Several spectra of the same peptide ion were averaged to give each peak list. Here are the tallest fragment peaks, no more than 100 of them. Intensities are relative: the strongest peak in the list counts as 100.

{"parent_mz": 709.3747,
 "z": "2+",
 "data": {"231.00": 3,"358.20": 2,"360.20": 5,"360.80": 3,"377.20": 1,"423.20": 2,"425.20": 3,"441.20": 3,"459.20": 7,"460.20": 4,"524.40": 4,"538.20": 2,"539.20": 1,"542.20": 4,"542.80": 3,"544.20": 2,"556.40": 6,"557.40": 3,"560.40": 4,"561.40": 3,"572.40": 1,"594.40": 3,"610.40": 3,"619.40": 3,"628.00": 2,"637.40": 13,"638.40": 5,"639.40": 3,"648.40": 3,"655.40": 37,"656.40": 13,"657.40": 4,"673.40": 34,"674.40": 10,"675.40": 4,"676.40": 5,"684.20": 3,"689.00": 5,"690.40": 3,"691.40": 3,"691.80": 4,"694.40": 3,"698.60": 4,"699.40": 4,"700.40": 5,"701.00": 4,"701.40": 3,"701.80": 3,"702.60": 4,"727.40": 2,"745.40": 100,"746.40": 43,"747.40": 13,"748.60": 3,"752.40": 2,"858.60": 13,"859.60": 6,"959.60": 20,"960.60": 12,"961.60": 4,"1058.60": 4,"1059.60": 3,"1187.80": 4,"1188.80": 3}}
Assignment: TEEVTIPSTELAK (confidence 99%)
PTMs: none
Calculated mass: 1416.7348 Da
Explained intensity: 68%
Bonds covered: 6 of 12
Residues whose order the peaks leave open: T1-E2, S8-K13
Marked peaks: 360.20 is b3, 441.20 is b4-H2O, 459.20 is b4, 542.20 is b5-H2O, 560.40 is b5, 648.40 is y6, 655.40 is b6-H2O, 656.40 is b6-H2O 13C, 673.40 is b6, 674.40 is b6 13C, 727.40 is y7-H2O, 745.40 is y7, 746.40 is y7 13C, 752.40 is b7-H2O, 858.60 is y8, 859.60 is y8 13C, 959.60 is y9, 960.60 is y9 13C, 1058.60 is y10, 1187.80 is y11, 1188.80 is y11 13C

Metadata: Material from Danio rerio was analysed. Fragmentation method: CID. Low-resolution MS/MS; allow 0.5 m/z on fragment masses.